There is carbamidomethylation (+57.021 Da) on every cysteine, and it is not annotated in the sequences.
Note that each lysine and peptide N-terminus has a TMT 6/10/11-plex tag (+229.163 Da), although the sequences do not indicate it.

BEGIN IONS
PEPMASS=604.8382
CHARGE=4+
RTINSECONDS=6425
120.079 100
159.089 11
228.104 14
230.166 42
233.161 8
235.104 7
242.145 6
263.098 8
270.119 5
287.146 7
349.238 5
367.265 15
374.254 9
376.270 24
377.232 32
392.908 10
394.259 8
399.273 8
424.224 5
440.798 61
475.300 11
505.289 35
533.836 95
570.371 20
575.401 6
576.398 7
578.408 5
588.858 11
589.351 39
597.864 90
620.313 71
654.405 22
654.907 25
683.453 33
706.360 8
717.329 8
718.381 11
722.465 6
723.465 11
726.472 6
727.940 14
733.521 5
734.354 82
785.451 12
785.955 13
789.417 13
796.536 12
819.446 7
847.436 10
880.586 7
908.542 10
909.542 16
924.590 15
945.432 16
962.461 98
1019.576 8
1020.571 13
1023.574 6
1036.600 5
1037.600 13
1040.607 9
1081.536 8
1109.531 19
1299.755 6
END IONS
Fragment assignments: 376.270 [y1] | 733.521 [y2] | 367.265 [y2²⁺] | 880.586 [y3] | 440.798 [y3²⁺] | 533.836 [y4²⁺] | 597.864 [y5²⁺] | 654.405 [y6²⁺] | 727.940 [y7²⁺] | 785.451 [y8²⁺] | 377.232 [b1] | 505.289 [b2] | 620.313 [b3] | 734.354 [b4] | 847.436 [b5] | 962.461 [b6] | 1109.531 [b7] | 589.351 [y5-NH3²⁺] | 717.329 [b4-NH3] | 945.432 [b6-NH3] | 349.238 [a1] | 706.360 [a4] | 819.446 [a5] | 1081.536 [a7] | 235.104 [int. DF-CO] | 242.145 [int. IQ] | 263.098 [int. DF] | 120.079 [imm. F] | 159.089 [imm. W] | 230.166 [whole tag] | 654.907 [y6²⁺+i] | 785.955 [y8²⁺+i]
Interpretation: FQDNLDFIQWFKK, probability 0.99
Calculated mass: 2415.3559 Da | Mass error: -13.3 ppm | Residues whose order the peaks leave open: none

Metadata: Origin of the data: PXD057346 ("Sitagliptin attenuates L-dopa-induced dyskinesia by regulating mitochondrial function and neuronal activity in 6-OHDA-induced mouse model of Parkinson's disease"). The material is from Mus musculus. Sample conditions: run type: fraction series; material: striatum; mixed conditions: vehicle + L-dopa and sitagliptin + L-dopa; fraction: fraction 07. Digestion enzyme: trypsin. Mass spectrometer: Orbitrap Exploris 240. Fragmentation method: HCD.